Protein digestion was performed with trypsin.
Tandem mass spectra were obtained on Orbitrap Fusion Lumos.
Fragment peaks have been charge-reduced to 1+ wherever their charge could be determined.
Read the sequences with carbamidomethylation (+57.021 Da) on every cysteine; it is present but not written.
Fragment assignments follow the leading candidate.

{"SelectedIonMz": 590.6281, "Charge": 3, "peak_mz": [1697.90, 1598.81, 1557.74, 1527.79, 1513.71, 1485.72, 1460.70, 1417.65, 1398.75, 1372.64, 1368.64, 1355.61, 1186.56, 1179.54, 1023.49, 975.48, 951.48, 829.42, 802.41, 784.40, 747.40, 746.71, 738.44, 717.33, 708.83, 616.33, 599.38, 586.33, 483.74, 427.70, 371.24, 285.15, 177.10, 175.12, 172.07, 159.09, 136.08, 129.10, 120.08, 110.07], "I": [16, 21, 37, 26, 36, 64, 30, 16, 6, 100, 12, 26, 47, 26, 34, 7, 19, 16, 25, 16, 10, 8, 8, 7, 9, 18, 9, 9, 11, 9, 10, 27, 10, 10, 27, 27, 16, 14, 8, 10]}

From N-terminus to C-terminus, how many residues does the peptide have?
Length: 15 residues.

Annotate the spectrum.
175.12,y(1) +R
586.33,y(5)
829.42,y(7) +QD
483.74,y(8)²⁺ +H
1023.49,y(9) +G
1186.56,y(10) +Y
1372.64,y(11) +W
1485.72,y(12) +L
1598.81,y(13) +L
172.07,b(2) +GN
285.15,b(3) +L
1368.64,b(12)
1355.61,y(11)-NH3
110.07,Imm-H
136.08,Imm-Y
159.09,Imm-W

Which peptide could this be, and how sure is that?
GNLLWYGHQDSPQVR
Conf.: confident

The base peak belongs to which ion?
The peak at m/z 1372.64 is y(11): the last 11 residues (WYGHQDSPQVR), charge 1+.

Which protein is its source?
HAUS augmin-like complex subunit 5 (HAUS5, O94927), residues 61 to 75.

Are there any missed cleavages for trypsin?
No missed sites.